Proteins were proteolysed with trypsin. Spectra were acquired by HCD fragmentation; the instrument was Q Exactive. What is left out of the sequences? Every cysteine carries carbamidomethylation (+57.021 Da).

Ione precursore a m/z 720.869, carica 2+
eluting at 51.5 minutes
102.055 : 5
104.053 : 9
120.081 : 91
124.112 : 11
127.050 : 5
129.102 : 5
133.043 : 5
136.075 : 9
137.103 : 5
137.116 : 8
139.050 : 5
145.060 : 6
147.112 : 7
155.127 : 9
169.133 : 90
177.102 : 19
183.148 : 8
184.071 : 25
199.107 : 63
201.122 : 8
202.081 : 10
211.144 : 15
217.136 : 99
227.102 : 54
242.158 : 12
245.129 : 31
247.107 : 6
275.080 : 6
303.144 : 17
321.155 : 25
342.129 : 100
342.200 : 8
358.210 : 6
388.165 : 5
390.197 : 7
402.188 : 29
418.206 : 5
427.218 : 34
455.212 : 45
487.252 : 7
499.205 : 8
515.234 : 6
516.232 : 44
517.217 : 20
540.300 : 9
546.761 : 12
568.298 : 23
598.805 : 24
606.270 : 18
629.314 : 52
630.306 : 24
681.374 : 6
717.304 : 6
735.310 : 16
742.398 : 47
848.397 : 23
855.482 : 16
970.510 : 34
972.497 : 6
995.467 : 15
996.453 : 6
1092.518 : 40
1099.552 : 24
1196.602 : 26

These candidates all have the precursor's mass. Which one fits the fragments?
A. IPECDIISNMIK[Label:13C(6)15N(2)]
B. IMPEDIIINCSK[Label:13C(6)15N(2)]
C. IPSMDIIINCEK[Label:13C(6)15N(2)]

(B)

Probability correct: 0.99
Peaks accounted for: {"102.06": "imm E", "104.05": "imm M", "133.04": "imm C(cam)", "137.12": "y1-H2O", "155.13": "y1", "217.14": "a2", "242.16": "y2", "245.13": "b2", "342.13": "PED internal", "342.20": "DII internal", "388.17": "INC internal", "402.19": "y3", "455.21": "PEDI internal", "499.21": "y4-NH3", "516.23": "y4", "568.30": "PEDII internal", "598.81": "y10(2+)", "629.31": "y5", "742.40": "y6", "855.48": "y7", "970.51": "y8", "1099.55": "y9", "1196.60": "y10"}